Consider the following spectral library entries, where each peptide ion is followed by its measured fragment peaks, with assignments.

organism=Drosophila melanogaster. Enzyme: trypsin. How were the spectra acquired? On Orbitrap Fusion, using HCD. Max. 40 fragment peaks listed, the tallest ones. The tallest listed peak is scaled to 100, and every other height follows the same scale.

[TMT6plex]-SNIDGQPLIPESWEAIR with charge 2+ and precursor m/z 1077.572
136.062,11; 175.119,44 = y1; 186.153,8; 188.160,12; 211.144,12 = internal PL
227.102,11 = internal PE; 230.170,100 = tag ion; 248.181,10; 288.203,8 = y2; 289.207,13 = a1
314.135,11 = internal PES; 317.202,26 = b1; 359.239,18 = y3; 376.275,23; 403.249,14 = a2
431.245,57 = b2; 473.328,16; 516.334,34 = a3; 544.328,29 = b3; 562.338,11
659.355,96 = b4; 700.294,9 = internal PESWEA; 716.376,14 = b5; 761.394,23 = y6; 816.440,11 = a6
844.435,29 = b6; 868.489,11; 970.462,8 = y8-NH3; 987.488,37 = y8; 988.492,45 = y8 isotope
1027.579,8; 1054.573,16 = b8; 1055.576,16 = b8 isotope; 1167.656,9 = b9; 1168.661,13
1310.705,14 = y11; 1311.712,26; 1495.790,26 = y13; 1496.791,78; 1611.817,18
Estimated confidence: secure, 99%